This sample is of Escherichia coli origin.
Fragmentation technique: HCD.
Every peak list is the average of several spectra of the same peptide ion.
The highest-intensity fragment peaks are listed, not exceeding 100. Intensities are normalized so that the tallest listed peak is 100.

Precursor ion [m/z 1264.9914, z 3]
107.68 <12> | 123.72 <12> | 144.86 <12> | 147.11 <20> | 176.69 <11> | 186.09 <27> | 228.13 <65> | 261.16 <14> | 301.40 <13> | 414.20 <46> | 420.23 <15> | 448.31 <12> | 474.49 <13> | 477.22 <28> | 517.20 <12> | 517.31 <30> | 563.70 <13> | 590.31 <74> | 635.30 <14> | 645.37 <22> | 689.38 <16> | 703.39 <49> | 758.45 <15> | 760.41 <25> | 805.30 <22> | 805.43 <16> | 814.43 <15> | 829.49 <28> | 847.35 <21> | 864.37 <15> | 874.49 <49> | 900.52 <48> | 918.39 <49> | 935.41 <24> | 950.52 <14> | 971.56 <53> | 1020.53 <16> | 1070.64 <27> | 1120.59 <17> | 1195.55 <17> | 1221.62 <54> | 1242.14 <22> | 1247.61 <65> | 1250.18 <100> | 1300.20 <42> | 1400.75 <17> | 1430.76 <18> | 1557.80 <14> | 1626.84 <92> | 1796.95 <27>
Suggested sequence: LNADSEYAAIFVPGGHGALIGLPESQDVAAALQWAIK, 0.90
Monoisotopic mass: 3791.9523 Da; Share of listed intensity explained: 54%; Bonds covered: 17 of 36; Organism: Escherichia coli
Fragment matches:
147.11 → y1
517.31 → y4
645.37 → y5
758.45 → y6
829.49 → y7
900.52 → y8
971.56 → y9
1070.64 → y10
1400.75 → y13
1626.84 → y15
1796.95 → y17
1250.18 → y25++
228.13 → b2
414.20 → b4
864.37 → b8
935.41 → b9
1195.55 → b11
847.35 → b8-NH3
918.39 → b9-NH3
186.09 → int NA
261.16 → int IF
477.22 → int PGGHGA